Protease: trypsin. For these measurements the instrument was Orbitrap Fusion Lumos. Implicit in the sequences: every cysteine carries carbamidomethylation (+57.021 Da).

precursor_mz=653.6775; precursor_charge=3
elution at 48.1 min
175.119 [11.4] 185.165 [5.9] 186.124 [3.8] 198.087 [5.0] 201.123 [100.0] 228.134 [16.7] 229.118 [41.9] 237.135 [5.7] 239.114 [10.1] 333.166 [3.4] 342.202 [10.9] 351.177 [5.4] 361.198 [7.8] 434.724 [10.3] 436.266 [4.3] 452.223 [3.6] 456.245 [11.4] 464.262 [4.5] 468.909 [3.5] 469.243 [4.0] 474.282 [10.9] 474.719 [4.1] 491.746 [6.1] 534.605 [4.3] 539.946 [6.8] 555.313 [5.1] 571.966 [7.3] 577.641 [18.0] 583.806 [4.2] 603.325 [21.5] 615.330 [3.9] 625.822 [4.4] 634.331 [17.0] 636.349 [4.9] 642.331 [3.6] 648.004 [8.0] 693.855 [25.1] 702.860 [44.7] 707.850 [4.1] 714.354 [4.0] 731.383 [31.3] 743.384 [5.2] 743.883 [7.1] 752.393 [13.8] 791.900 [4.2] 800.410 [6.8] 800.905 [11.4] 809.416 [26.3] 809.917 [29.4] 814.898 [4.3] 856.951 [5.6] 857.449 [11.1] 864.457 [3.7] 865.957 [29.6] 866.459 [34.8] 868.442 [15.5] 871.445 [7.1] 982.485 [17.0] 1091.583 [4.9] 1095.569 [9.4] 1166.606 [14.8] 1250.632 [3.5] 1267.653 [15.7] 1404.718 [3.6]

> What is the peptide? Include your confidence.
DILNVHTAINHQEIWR
Chance of being right: 99%

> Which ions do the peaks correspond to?
ion	m/z
y1	175.119
a2	201.123
int(LN)	228.134
b2	229.118
int(VH)	237.135
int(HT)	239.114
b3	342.202
int(NVH)	351.177
y2	361.198
y6++	434.724
int(NVHT)	452.223
b4	456.245
int(LNVH)	464.262
y3	474.282
y7++	491.746
y13+++	539.946
b5	555.313
y14+++	577.641
y9++	583.806
y4	603.325
y10-NH3++	625.822
y10++	634.331
parent-NH3+++	648.004
y11-H2O++	693.855
y11++	702.860
y5-NH3	714.354
y5	731.383
y12-NH3++	743.883
y12++	752.393
y13-H2O++	800.410
y13-NH3++	800.905
y13++	809.416
y13++ M+1	809.917
y14-H2O++	856.951
y14-NH3++	857.449
b8	864.457
y14++	865.957
y14++ M+1	866.459
y6	868.442
y7	982.485
b10	1091.583
y8	1095.569
y9	1166.606
y10-NH3	1250.632
y10	1267.653
y11	1404.718